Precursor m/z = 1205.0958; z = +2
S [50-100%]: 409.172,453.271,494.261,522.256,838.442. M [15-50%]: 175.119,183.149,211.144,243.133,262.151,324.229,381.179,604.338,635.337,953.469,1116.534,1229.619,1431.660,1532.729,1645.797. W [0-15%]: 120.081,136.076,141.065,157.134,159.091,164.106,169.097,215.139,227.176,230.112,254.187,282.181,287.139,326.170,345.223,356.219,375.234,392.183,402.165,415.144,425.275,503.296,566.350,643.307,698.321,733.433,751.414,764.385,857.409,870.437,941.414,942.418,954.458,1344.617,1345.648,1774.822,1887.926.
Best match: (pyro)-QEAPLLELTSDIYDSFTQLSR
Match probability: 98%
Elemental formula: C107H165N25O38
Monoisotopic mass: 2408.1747 Da
Mass error: +1.0 ppm
Bonds covered: 17 of 20
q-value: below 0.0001
Peak labels: 409.172 b4, 522.256 b5, 453.271 internal-PLLE, 838.442 y7, 494.261 a5, 183.149 internal-PL-CO, 211.144 internal-PL, 381.179 a4, 175.119 y1, 635.337 b6, 1116.534 y9, 1532.729 y13, 953.469 y8, 243.133 internal-LE, 1431.660 y12, 324.229 internal-PLL, 1229.619 y10, 262.151 y2, 1645.797 y14, 604.338 y5, 375.234 y3, 1774.822 y15, 764.385 b7, 120.081 Imm-F, 1344.617 y11, 503.296 y4, 215.139 internal-LT, 751.414 y6, 282.181 internal-APL, 136.076 Imm-Y, 169.097 internal-AP, 1887.926 y16, 230.112 internal-TQ, 356.219 internal-LLE, 227.176 internal-LL, 392.183 internal-DIY

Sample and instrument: The study's record names Candida albicans and Proteus mirabilis HI4320. Experimental condition: strain: HI4320; medium: KBM cell culture medium; treatment: none (unconditioned medium); time: 5 h. The digestion used trypsin. The measurements were made on Q Exactive HF.